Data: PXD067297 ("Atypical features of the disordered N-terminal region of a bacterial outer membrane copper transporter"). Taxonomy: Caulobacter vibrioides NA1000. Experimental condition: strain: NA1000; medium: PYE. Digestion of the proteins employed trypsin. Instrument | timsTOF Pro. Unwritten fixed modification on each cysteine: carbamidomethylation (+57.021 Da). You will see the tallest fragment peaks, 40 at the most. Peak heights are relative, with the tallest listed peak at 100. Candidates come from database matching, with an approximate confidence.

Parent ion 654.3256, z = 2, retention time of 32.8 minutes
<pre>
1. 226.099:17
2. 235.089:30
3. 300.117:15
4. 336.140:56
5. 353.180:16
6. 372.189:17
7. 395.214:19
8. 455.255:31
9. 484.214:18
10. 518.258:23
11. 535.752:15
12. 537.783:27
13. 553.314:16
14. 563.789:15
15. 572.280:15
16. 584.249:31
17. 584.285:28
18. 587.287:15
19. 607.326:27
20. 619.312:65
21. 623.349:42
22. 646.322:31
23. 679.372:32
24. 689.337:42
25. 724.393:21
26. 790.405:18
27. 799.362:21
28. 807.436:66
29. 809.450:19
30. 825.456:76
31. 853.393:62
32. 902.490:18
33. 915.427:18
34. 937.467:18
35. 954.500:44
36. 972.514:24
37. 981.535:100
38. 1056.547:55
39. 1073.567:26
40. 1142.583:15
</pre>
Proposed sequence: VLAGNPATTFTSE
How sure: 99%
PTMs: none; Molecular formula: C57H90N14O21; Calculated monoisotopic mass: 1306.6405 Da; Intensity explained: 48%; Cleavages seen: 6 of 12; Protein: TonB-dependent receptor (CCNA_00451, A0A0H3C3S0); Position in protein: 552-564
Marked peaks:
y(2)+ 235.089
y(3)+ 336.140
b(5)+ 455.255
int. PATTF 518.258
y(5)+ 584.249
b(7)+ 623.349
b(8)+ 724.393
b(9)-H2O+ 807.436
b(9)+ 825.456
y(8)+ 853.393
b(10)-H2O+ 954.500
b(10)+ 972.514
b(11)-NH3+ 1056.547
b(11)+ 1073.567
b(12)-H2O+ 1142.583